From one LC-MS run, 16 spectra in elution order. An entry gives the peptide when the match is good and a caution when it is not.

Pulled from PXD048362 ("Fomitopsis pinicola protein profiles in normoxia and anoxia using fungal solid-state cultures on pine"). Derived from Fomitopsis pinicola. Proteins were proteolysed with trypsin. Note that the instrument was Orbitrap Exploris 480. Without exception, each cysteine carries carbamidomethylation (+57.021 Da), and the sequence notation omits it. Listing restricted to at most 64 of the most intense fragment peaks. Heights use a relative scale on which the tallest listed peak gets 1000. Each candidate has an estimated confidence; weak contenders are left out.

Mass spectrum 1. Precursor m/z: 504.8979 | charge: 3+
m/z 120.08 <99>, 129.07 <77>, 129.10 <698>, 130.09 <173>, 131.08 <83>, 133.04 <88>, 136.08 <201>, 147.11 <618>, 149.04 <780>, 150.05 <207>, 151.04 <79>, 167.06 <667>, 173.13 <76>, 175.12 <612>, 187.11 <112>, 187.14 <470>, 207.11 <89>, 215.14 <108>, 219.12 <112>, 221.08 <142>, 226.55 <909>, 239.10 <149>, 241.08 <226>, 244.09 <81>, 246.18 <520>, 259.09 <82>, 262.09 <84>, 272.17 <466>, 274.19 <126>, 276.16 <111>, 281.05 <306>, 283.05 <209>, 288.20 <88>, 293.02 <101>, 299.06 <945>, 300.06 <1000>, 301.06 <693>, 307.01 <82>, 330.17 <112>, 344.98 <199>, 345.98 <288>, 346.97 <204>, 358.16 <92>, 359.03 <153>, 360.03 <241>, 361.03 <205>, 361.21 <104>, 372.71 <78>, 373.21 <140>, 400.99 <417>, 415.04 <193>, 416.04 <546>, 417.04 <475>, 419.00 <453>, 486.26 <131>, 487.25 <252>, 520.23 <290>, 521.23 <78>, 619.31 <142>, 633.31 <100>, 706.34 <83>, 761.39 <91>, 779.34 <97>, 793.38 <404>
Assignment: FRGSGQTCVCANR
Reliability: favoured
Identified fragments:
m/z 120.08 <99> "immonium F", 129.07 <77> "unknown", 129.10 <698> "unknown", 130.09 <173> "unknown", 131.08 <83> "unknown", 133.04 <88> "immonium C(cam)", 136.08 <201> "unknown", 147.11 <618> "unknown", 149.04 <780> "unknown", 150.05 <207> "unknown", 151.04 <79> "unknown", 167.06 <667> "unknown", 173.13 <76> "unknown", 175.12 <612> "y1", 187.11 <112> "unknown", 187.14 <470> "unknown", 207.11 <89> "unknown", 215.14 <108> "unknown", 219.12 <112> "unknown", 221.08 <142> "unknown", 226.55 <909> "unknown", 239.10 <149> "unknown", 241.08 <226> "unknown", 244.09 <81> "unknown", 246.18 <520> "unknown", 259.09 <82> "unknown", 262.09 <84> "unknown", 272.17 <466> "unknown", 274.19 <126> "unknown", 276.16 <111> "unknown", 281.05 <306> "unknown", 283.05 <209> "unknown", 288.20 <88> "unknown", 293.02 <101> "unknown", 299.06 <945> "unknown", 300.06 <1000> "unknown", 301.06 <693> "unknown", 307.01 <82> "unknown", 330.17 <112> "unknown", 344.98 <199> "unknown", 345.98 <288> "unknown", 346.97 <204> "unknown", 358.16 <92> "unknown", 359.03 <153> "unknown", 360.03 <241> "unknown", 361.03 <205> "unknown", 361.21 <104> "unknown", 372.71 <78> "unknown", 373.21 <140> "unknown", 400.99 <417> "unknown", 415.04 <193> "unknown", 416.04 <546> "unknown", 417.04 <475> "unknown", 419.00 <453> "unknown", 486.26 <131> "unknown", 487.25 <252> "b5-H2O", 520.23 <290> "y4", 521.23 <78> "unknown", 619.31 <142> "y5", 633.31 <100> "b6", 706.34 <83> "unknown", 761.39 <91> "unknown", 779.34 <97> "y6", 793.38 <404> "unknown"

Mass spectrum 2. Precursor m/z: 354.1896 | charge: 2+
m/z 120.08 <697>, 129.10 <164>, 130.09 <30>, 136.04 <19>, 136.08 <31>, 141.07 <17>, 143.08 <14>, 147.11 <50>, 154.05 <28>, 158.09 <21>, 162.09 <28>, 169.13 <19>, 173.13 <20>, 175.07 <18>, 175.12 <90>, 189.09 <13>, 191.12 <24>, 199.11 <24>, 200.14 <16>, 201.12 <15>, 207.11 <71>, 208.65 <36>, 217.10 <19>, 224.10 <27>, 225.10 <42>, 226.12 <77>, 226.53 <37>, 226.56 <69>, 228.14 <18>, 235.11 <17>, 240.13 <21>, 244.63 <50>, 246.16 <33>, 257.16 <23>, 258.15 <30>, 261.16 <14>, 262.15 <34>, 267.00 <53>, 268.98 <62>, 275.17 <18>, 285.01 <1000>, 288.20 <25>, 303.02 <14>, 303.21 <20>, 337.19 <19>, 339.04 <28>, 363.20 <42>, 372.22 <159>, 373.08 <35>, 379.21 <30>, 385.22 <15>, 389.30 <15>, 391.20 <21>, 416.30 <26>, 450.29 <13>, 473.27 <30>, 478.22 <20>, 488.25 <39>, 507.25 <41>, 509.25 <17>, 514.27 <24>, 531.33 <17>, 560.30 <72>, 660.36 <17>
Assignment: no confident match

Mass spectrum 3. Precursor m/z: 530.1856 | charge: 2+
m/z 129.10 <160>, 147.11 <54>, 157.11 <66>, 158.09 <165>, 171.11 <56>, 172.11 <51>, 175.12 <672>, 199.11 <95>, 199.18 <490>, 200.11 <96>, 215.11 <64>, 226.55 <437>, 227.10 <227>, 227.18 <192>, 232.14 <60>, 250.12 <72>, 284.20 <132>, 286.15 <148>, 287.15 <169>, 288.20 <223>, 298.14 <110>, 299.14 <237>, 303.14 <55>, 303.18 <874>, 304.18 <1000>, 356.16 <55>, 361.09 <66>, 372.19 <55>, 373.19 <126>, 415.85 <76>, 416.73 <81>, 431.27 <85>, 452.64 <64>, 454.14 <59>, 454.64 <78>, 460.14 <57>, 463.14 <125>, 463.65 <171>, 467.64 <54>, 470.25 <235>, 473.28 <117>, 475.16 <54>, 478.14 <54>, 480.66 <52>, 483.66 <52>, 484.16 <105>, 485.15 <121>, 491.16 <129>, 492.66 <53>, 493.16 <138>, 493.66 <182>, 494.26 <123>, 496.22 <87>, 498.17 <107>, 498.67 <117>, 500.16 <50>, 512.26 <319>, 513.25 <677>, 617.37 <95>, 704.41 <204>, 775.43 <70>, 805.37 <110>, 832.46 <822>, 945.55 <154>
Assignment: no reliable match

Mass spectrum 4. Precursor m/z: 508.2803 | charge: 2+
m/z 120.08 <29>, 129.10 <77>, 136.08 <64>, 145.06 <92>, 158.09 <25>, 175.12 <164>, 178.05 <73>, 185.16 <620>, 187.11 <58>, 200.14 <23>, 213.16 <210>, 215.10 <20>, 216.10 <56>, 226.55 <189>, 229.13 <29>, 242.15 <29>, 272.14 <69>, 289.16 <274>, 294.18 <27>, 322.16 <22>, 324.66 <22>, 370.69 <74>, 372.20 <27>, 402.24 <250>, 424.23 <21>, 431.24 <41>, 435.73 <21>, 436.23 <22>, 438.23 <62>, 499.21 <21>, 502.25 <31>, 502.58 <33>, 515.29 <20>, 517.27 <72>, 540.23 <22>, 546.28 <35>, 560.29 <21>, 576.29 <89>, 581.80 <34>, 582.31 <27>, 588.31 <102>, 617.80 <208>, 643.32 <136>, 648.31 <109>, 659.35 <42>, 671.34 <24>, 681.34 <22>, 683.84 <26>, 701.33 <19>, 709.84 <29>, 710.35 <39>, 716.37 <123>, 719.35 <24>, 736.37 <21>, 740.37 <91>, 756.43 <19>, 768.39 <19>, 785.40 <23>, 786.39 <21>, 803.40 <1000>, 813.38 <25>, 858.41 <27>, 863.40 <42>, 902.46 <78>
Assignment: IVSGAADGVAR
Reliability: secure
Share of listed intensity explained: 55%
Identified fragments:
m/z 120.08 <29> "unknown", 129.10 <77> "unknown", 136.08 <64> "unknown", 145.06 <92> "int SG", 158.09 <25> "y1-NH3", 175.12 <164> "y1", 178.05 <73> "unknown", 185.16 <620> "a2", 187.11 <58> "int VS", 200.14 <23> "unknown", 213.16 <210> "b2", 215.10 <20> "unknown", 216.10 <56> "int SGA", 226.55 <189> "unknown", 229.13 <29> "y2-NH3", 242.15 <29> "unknown", 272.14 <69> "unknown", 289.16 <274> "unknown", 294.18 <27> "unknown", 322.16 <22> "unknown", 324.66 <22> "unknown", 370.69 <74> "unknown", 372.20 <27> "unknown", 402.24 <250> "y4", 424.23 <21> "unknown", 431.24 <41> "unknown", 435.73 <21> "unknown", 436.23 <22> "unknown", 438.23 <62> "unknown", 499.21 <21> "unknown", 502.25 <31> "unknown", 502.58 <33> "unknown", 515.29 <20> "unknown", 517.27 <72> "y5", 540.23 <22> "unknown", 546.28 <35> "unknown", 560.29 <21> "unknown", 576.29 <89> "unknown", 581.80 <34> "unknown", 582.31 <27> "unknown", 588.31 <102> "y6", 617.80 <208> "unknown", 643.32 <136> "unknown", 648.31 <109> "unknown", 659.35 <42> "y7", 671.34 <24> "b8", 681.34 <22> "unknown", 683.84 <26> "unknown", 701.33 <19> "unknown", 709.84 <29> "unknown", 710.35 <39> "unknown", 716.37 <123> "y8", 719.35 <24> "unknown", 736.37 <21> "unknown", 740.37 <91> "unknown", 756.43 <19> "unknown", 768.39 <19> "unknown", 785.40 <23> "y9-H2O", 786.39 <21> "unknown", 803.40 <1000> "y9", 813.38 <25> "unknown", 858.41 <27> "unknown", 863.40 <42> "unknown", 902.46 <78> "y10"

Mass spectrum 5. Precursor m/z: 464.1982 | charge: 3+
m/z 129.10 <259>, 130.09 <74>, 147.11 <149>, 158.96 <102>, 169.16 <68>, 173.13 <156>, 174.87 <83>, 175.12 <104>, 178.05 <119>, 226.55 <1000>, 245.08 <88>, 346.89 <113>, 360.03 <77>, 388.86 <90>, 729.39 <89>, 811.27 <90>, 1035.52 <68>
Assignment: unassigned

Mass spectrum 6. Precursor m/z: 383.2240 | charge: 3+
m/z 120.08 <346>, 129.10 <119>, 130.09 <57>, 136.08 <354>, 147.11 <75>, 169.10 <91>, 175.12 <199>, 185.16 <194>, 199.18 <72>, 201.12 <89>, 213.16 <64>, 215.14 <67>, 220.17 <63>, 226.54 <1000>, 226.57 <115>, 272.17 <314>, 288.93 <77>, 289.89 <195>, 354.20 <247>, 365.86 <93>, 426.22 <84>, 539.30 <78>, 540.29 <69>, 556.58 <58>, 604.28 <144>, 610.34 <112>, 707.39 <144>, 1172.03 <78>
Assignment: unknown

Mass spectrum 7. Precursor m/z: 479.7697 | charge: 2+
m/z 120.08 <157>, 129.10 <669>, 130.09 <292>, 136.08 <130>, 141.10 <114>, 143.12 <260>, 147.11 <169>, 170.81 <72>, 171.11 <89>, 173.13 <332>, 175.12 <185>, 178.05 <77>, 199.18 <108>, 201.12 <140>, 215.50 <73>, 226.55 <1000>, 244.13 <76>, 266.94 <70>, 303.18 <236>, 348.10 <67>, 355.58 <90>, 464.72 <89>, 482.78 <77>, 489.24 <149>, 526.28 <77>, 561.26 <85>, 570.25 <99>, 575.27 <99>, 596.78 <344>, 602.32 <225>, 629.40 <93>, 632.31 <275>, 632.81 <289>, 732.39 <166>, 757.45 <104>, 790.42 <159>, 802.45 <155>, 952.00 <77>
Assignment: GVSLLADQR
Reliability: probable
Share of listed intensity explained: 24%
Identified fragments:
m/z 120.08 <157> "unknown", 129.10 <669> "a2", 130.09 <292> "unknown", 136.08 <130> "unknown", 141.10 <114> "unknown", 143.12 <260> "unknown", 147.11 <169> "unknown", 170.81 <72> "unknown", 171.11 <89> "unknown", 173.13 <332> "unknown", 175.12 <185> "y1", 178.05 <77> "unknown", 199.18 <108> "unknown", 201.12 <140> "unknown", 215.50 <73> "unknown", 226.55 <1000> "unknown", 244.13 <76> "b3", 266.94 <70> "unknown", 303.18 <236> "y2", 348.10 <67> "unknown", 355.58 <90> "unknown", 464.72 <89> "unknown", 482.78 <77> "unknown", 489.24 <149> "y4", 526.28 <77> "unknown", 561.26 <85> "unknown", 570.25 <99> "unknown", 575.27 <99> "unknown", 596.78 <344> "unknown", 602.32 <225> "y5", 629.40 <93> "unknown", 632.31 <275> "unknown", 632.81 <289> "unknown", 732.39 <166> "unknown", 757.45 <104> "unknown", 790.42 <159> "unknown", 802.45 <155> "y7", 952.00 <77> "unknown"

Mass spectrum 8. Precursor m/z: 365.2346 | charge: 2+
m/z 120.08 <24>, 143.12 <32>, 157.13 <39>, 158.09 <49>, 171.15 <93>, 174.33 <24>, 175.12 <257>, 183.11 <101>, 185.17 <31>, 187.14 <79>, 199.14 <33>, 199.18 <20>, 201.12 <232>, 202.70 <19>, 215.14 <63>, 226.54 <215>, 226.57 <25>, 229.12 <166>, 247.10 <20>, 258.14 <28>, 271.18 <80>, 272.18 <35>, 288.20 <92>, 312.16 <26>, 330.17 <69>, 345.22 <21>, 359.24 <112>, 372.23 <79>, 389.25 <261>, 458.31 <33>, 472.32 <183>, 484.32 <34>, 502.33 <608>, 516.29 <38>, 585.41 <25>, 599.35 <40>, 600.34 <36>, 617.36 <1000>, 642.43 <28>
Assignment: SGLLAIR
Reliability: probable
Share of listed intensity explained: 20%
Identified fragments:
m/z 120.08 <24> "unknown", 143.12 <32> "unknown", 157.13 <39> "unknown", 158.09 <49> "y1-NH3", 171.15 <93> "unknown", 174.33 <24> "unknown", 175.12 <257> "y1", 183.11 <101> "unknown", 185.17 <31> "unknown", 187.14 <79> "unknown", 199.14 <33> "unknown", 199.18 <20> "unknown", 201.12 <232> "unknown", 202.70 <19> "unknown", 215.14 <63> "unknown", 226.54 <215> "unknown", 226.57 <25> "unknown", 229.12 <166> "unknown", 247.10 <20> "unknown", 258.14 <28> "b3", 271.18 <80> "y2-NH3", 272.18 <35> "unknown", 288.20 <92> "y2", 312.16 <26> "unknown", 330.17 <69> "unknown", 345.22 <21> "unknown", 359.24 <112> "y3", 372.23 <79> "unknown", 389.25 <261> "unknown", 458.31 <33> "unknown", 472.32 <183> "y4", 484.32 <34> "unknown", 502.33 <608> "unknown", 516.29 <38> "unknown", 585.41 <25> "y5", 599.35 <40> "unknown", 600.34 <36> "unknown", 617.36 <1000> "unknown", 642.43 <28> "y6"

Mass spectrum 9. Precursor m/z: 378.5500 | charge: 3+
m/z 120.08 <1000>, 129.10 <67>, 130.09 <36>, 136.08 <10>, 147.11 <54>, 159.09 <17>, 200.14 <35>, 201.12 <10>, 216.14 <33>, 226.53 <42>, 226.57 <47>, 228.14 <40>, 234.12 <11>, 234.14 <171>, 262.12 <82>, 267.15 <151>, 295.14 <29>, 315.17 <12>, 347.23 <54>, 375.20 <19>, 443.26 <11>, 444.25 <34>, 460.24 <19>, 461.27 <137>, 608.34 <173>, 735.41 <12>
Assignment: no peptide assigned

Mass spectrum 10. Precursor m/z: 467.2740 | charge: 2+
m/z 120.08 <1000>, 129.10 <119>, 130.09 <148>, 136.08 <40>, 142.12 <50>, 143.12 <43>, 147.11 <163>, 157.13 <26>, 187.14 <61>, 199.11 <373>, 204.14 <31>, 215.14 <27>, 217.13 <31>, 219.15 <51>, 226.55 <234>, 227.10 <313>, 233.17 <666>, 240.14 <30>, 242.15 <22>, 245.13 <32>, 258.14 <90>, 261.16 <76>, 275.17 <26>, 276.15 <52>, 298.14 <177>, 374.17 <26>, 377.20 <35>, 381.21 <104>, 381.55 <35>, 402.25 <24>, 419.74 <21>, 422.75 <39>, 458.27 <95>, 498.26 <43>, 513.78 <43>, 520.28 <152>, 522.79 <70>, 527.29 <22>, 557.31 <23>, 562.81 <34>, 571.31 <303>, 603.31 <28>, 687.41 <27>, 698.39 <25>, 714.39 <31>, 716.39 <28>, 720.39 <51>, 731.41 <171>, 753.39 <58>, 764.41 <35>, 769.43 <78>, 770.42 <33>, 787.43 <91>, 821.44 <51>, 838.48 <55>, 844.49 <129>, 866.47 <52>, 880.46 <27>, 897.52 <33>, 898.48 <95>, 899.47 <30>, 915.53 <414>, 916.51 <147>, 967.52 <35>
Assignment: VFEGIIAGK
Reliability: outside chance
Identified fragments:
m/z 120.08 <1000> "immonium F", 129.10 <119> "y1-H2O", 130.09 <148> "y1-NH3", 136.08 <40> "unknown", 142.12 <50> "unknown", 143.12 <43> "unknown", 147.11 <163> "y1", 157.13 <26> "unknown", 187.14 <61> "unknown", 199.11 <373> "unknown", 204.14 <31> "y2", 215.14 <27> "unknown", 217.13 <31> "unknown", 219.15 <51> "a2", 226.55 <234> "unknown", 227.10 <313> "unknown", 233.17 <666> "unknown", 240.14 <30> "unknown", 242.15 <22> "int IAG", 245.13 <32> "unknown", 258.14 <90> "y3-NH3", 261.16 <76> "unknown", 275.17 <26> "y3", 276.15 <52> "unknown", 298.14 <177> "unknown", 374.17 <26> "unknown", 377.20 <35> "unknown", 381.21 <104> "unknown", 381.55 <35> "unknown", 402.25 <24> "unknown", 419.74 <21> "unknown", 422.75 <39> "unknown", 458.27 <95> "precursor-H2O++", 498.26 <43> "unknown", 513.78 <43> "unknown", 520.28 <152> "unknown", 522.79 <70> "unknown", 527.29 <22> "unknown", 557.31 <23> "unknown", 562.81 <34> "unknown", 571.31 <303> "unknown", 603.31 <28> "unknown", 687.41 <27> "y7", 698.39 <25> "unknown", 714.39 <31> "unknown", 716.39 <28> "unknown", 720.39 <51> "unknown", 731.41 <171> "unknown", 753.39 <58> "unknown", 764.41 <35> "unknown", 769.43 <78> "b8-H2O", 770.42 <33> "unknown", 787.43 <91> "b8", 821.44 <51> "unknown", 838.48 <55> "unknown", 844.49 <129> "unknown", 866.47 <52> "unknown", 880.46 <27> "unknown", 897.52 <33> "unknown", 898.48 <95> "unknown", 899.47 <30> "unknown", 915.53 <414> "unknown", 916.51 <147> "unknown", 967.52 <35> "unknown"

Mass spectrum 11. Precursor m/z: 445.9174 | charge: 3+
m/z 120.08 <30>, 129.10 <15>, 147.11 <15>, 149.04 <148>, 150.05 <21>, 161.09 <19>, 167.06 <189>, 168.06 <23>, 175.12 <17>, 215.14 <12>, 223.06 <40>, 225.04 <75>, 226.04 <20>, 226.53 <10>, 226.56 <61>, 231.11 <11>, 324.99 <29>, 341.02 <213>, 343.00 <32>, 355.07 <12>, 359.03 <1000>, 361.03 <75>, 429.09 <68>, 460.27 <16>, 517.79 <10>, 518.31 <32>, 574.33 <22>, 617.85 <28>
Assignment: TSIDRFSQLLR
Reliability: probable
Share of listed intensity explained: 6%
Identified fragments:
m/z 120.08 <30> "immonium F", 129.10 <15> "unknown", 147.11 <15> "unknown", 149.04 <148> "unknown", 150.05 <21> "unknown", 161.09 <19> "a2", 167.06 <189> "unknown", 168.06 <23> "unknown", 175.12 <17> "y1", 215.14 <12> "unknown", 223.06 <40> "unknown", 225.04 <75> "unknown", 226.04 <20> "unknown", 226.53 <10> "unknown", 226.56 <61> "unknown", 231.11 <11> "unknown", 324.99 <29> "unknown", 341.02 <213> "unknown", 343.00 <32> "unknown", 355.07 <12> "unknown", 359.03 <1000> "unknown", 361.03 <75> "unknown", 429.09 <68> "unknown", 460.27 <16> "y7++", 517.79 <10> "y8++", 518.31 <32> "unknown", 574.33 <22> "y9++", 617.85 <28> "y10++"

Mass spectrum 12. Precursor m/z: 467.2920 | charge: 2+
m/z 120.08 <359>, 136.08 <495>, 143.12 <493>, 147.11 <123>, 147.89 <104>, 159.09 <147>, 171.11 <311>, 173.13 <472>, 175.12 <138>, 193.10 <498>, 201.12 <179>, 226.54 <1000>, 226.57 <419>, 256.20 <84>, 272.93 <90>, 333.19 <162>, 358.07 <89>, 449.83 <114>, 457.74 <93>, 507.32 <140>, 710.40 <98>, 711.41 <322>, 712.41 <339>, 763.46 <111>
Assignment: unidentified

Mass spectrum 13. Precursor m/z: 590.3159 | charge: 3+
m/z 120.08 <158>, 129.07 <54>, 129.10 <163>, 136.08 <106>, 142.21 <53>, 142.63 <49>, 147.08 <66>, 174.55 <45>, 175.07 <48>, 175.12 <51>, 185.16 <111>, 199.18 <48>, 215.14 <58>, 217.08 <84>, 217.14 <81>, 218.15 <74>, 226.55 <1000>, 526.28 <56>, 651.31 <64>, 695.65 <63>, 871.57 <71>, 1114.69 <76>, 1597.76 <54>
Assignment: SSTSEYTAAIIDKLAKA
Reliability: favoured
Identified fragments:
m/z 120.08 <158> "unknown", 129.07 <54> "unknown", 129.10 <163> "unknown", 136.08 <106> "immonium Y", 142.21 <53> "unknown", 142.63 <49> "unknown", 147.08 <66> "a2", 174.55 <45> "unknown", 175.07 <48> "b2", 175.12 <51> "unknown", 185.16 <111> "unknown", 199.18 <48> "unknown", 215.14 <58> "unknown", 217.08 <84> "unknown", 217.14 <81> "unknown", 218.15 <74> "y2", 226.55 <1000> "unknown", 526.28 <56> "unknown", 651.31 <64> "unknown", 695.65 <63> "unknown", 871.57 <71> "y8", 1114.69 <76> "y11", 1597.76 <54> "unknown"

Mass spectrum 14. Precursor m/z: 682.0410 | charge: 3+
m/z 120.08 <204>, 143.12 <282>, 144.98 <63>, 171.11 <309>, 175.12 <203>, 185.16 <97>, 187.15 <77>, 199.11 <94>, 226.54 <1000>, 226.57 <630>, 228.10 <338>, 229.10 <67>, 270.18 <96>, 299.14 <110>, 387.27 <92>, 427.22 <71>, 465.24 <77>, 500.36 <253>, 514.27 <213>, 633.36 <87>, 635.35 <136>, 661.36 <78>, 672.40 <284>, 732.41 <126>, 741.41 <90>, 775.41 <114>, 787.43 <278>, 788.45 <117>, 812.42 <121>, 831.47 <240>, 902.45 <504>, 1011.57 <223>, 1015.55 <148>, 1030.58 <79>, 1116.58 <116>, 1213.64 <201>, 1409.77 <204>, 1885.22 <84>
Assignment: unidentified

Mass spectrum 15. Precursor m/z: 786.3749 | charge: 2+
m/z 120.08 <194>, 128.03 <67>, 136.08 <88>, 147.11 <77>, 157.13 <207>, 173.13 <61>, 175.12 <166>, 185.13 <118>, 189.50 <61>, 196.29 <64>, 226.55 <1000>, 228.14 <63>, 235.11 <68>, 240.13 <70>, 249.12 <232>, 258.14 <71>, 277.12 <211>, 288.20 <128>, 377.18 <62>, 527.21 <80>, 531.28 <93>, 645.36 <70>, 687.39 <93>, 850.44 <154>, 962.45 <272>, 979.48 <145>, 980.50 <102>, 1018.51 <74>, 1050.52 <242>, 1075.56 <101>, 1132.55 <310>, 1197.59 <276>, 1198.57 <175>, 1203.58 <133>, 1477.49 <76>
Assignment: none found

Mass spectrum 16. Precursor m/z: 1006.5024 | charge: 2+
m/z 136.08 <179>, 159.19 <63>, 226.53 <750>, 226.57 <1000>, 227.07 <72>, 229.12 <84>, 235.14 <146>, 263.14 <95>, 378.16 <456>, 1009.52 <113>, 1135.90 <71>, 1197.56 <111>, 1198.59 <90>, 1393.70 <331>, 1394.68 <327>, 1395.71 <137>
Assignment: YVDLQPVGMGAFGLVCSAK
Reliability: probable
Share of listed intensity explained: 33%
Identified fragments:
m/z 136.08 <179> "immonium Y", 159.19 <63> "unknown", 226.53 <750> "unknown", 226.57 <1000> "unknown", 227.07 <72> "unknown", 229.12 <84> "unknown", 235.14 <146> "a2", 263.14 <95> "b2", 378.16 <456> "b3", 1009.52 <113> "y10", 1135.90 <71> "unknown", 1197.56 <111> "unknown", 1198.59 <90> "unknown", 1393.70 <331> "y14", 1394.68 <327> "unknown", 1395.71 <137> "unknown"